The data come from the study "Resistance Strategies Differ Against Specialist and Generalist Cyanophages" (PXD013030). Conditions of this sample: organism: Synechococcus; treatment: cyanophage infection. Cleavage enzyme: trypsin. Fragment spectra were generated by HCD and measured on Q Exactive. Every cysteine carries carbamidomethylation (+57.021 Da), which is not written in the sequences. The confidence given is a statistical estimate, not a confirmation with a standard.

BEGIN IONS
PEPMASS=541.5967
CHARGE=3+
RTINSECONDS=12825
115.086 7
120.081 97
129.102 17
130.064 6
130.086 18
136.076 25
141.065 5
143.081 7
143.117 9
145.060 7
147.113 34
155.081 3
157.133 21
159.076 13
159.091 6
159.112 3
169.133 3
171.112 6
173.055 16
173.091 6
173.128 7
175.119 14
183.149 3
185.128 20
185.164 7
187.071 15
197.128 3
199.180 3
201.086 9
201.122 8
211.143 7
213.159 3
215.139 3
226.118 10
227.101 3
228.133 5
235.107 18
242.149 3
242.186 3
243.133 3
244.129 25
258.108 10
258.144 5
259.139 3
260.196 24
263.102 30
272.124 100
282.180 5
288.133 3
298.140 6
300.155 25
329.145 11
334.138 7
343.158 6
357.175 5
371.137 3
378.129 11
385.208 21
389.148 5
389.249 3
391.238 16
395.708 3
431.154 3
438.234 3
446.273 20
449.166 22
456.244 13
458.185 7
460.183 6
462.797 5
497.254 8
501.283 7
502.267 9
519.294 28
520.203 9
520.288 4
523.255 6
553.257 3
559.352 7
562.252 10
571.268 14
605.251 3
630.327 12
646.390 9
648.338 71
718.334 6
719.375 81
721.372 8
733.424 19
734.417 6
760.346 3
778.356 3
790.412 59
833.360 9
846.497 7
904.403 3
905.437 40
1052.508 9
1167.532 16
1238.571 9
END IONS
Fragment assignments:
147.113  y1 +K
260.196  y2 +L
391.238  y3 +M
519.294  y4 +Q
648.338  y5 +E
719.375  y6 +A
790.412  y7 +A
395.708  y7^2+
905.437  y8 +D
1052.508  y9 +F
1167.532  y10 +D
1238.571  y11 +A
173.055  b2 +DG
272.124  b3 +V
385.208  b4 +I
456.244  b5 +A
571.268  b6 +D
718.334  b7 +F
833.360  b8 +D
904.403  b9 +A
129.102  y1-H2O
130.086  y1-NH3
242.186  y2-H2O
501.283  y4-H2O
502.267  y4-NH3
630.327  y5-H2O
438.234  b5-H2O
553.257  b6-H2O
145.060  a2
244.129  a3
115.086  int AA-CO
143.081  int AA
157.133  int IA-CO
159.076  int AD-CO
173.091  int AE-CO
185.128  int IA
185.164  int VI-CO
187.071  int AD
201.086  int AE
213.159  int VI
235.107  int DF-CO
258.108  int EQ
263.102  int DF
300.155  int IAD
329.145  int AEQ
334.138  int ADF
371.137  int EQM-H2O
378.129  int DFD
389.148  int EQM
449.166  int ADFD
460.183  int AEQM
120.081  imm. F
Putative peptide: DGVIADFDAAEQMLK
How sure: confident, 99%
Modifications: none
Precursor error: +1.5 ppm
Intensity explained: 77%
Bonds covered: 13 of 14
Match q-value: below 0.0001
Observed mass: 1621.768 Da
Order not shown by the fragments: D1-G2